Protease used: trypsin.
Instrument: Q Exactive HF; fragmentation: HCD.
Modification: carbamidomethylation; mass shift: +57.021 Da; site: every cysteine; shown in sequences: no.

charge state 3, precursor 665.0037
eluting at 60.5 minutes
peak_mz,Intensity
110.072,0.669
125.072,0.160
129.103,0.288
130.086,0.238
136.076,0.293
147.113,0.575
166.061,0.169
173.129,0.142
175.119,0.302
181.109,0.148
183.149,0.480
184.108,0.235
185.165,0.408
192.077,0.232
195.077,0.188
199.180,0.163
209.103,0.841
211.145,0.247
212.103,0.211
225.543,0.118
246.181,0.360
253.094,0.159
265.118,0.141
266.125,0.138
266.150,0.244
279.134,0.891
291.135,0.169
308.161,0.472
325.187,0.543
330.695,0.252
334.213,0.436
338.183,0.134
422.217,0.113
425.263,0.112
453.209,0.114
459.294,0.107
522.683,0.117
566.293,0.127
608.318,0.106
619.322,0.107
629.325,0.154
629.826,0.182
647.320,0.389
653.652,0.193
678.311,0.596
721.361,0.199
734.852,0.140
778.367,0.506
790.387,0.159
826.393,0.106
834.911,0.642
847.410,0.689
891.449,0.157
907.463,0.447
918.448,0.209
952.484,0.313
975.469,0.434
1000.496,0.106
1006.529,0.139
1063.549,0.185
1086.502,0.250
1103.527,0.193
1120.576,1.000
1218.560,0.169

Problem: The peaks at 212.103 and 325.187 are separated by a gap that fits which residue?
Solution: Delta = 113.084; match: leucine or isoleucine (L/I) (residue mass 113.084).

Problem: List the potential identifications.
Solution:
  NPIISIHDQGAGGNCNVVK (near certain, 99%)

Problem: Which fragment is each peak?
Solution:
y8: 847.41
immonium H: 110.07
y16^2+: 834.91
y13^2+: 678.31
y1: 147.11
b3: 325.19
y15^2+: 778.37
int(PI-CO): 183.15
b3-NH3: 308.16
y10: 975.47
y2: 246.18
y1-H2O: 129.10
y11-NH3: 1086.50
int(PI): 211.15
y1-NH3: 130.09
a2: 184.11
b2: 212.10
y9: 918.45
y11: 1103.53
b2-NH3: 195.08
y12: 1218.56
int(HD): 253.09
y7: 790.39
y17^2+: 891.45
y3^2+: 173.13
y14^2+: 734.85
int(SIH): 338.18
int(SIHD): 453.21
y4: 459.29
y5: 619.32
y16-NH3^2+: 826.39

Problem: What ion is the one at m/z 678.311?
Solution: That's y13^2+ at m/z 678.311, in other words the last 13 residues (HDQGAGGNCNVVK), charge 2+.